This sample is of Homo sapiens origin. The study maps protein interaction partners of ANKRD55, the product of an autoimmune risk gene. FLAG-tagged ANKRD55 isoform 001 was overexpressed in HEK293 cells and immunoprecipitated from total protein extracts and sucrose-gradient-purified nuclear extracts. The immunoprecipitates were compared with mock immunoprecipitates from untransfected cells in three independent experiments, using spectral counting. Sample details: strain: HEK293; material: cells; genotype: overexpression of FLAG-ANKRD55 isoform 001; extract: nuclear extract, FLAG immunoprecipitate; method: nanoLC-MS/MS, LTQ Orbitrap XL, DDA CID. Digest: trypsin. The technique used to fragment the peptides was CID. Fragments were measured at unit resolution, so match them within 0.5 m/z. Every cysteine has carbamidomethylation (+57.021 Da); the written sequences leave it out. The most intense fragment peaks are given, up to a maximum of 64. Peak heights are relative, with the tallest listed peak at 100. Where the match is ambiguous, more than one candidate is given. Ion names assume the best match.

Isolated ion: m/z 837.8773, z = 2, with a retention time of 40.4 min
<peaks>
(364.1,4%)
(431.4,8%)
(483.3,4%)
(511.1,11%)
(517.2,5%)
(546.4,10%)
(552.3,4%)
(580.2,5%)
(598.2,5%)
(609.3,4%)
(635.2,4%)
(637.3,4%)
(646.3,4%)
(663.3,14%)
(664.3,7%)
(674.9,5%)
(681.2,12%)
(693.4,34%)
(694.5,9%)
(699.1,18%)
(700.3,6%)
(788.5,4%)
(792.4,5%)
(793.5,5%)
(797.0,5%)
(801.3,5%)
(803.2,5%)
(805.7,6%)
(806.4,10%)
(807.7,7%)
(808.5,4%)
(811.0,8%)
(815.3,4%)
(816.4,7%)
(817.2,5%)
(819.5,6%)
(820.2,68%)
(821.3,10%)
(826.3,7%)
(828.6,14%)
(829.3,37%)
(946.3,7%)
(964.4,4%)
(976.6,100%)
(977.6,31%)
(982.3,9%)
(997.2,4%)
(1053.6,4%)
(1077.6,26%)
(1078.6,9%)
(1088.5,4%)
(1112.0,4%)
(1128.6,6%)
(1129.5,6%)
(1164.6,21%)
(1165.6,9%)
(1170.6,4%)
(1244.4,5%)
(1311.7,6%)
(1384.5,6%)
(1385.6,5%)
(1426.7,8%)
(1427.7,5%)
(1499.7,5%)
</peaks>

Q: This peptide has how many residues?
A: 14 amino acid residues.

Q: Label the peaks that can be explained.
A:
- y3, 431.4
- y4, 546.4
- y5, 693.4
- y6, 792.4
- y8, 976.6
- y9, 1077.6
- y10, 1164.6
- y11, 1311.7
- y12, 1426.7
- b3, 364.1
- b4, 511.1
- b5, 598.2
- b6, 699.1
- b9, 982.3
- b11, 1244.4
- b5-H2O, 580.2
- b6-H2O, 681.2
- b9-H2O, 964.4
- a4, 483.3
- prec-H2O++, 829.3
- y5 13C, 694.5
- b6 13C, 700.3
- y8 13C, 977.6
- y9 13C, 1078.6
- y10 13C, 1165.6
- y12 13C, 1427.7

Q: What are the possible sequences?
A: TM[Oxidation]DFSTPSVFDQQR (confident)